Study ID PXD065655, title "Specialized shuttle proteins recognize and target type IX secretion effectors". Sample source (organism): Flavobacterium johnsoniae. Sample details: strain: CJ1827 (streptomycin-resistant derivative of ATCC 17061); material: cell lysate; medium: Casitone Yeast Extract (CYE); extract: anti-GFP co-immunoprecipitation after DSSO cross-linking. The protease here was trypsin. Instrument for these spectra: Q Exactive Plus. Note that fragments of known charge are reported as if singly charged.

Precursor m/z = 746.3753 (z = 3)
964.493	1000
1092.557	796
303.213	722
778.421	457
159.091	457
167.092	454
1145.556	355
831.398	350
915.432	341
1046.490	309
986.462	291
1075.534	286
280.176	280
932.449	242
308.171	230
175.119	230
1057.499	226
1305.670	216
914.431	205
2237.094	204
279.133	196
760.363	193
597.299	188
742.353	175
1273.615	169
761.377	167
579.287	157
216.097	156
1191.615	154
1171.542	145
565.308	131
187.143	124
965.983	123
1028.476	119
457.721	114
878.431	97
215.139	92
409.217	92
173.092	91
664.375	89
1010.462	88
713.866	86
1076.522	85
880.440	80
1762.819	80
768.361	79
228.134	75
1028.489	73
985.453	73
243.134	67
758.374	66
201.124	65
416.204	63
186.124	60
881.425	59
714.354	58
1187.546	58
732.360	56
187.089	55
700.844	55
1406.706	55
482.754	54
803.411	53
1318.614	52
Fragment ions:
- y7, 964.493
- y8, 1092.557
- y2, 303.213
- y6, 778.421
- immonium W, 159.091
- a1, 167.092
- b10, 1145.556
- b7, 831.398
- b9, 1046.490
- y8-NH3, 1075.534
- a2, 280.176
- b8, 932.449
- b2, 308.171
- y1, 175.119
- y10, 1305.670
- b8-H2O, 914.431
- p, 2237.094
- b6, 760.363
- b5, 597.299
- b6-H2O, 742.353
- b11, 1273.615
- b5-H2O, 579.287
- internal TN, 216.097
- y9, 1191.615
- y4, 565.308
- internal LT-CO, 187.143
- b9-H2O, 1028.476
- b8-H2O++, 457.721
- internal LT, 215.139
- b3, 409.217
- internal AT, 173.092
- y5, 664.375
- internal VQ, 228.134
- b7++, 416.204
- y11, 1406.706
- y7++, 482.754
Possible identities: {"H(cam)LTSTYATNVQWNVFDKR": 0.65, "(cam)-HLTSTYATNVQWNVFDKR": 0.05}
The fragments leave the site open.
Observed mass: 2236.104 Da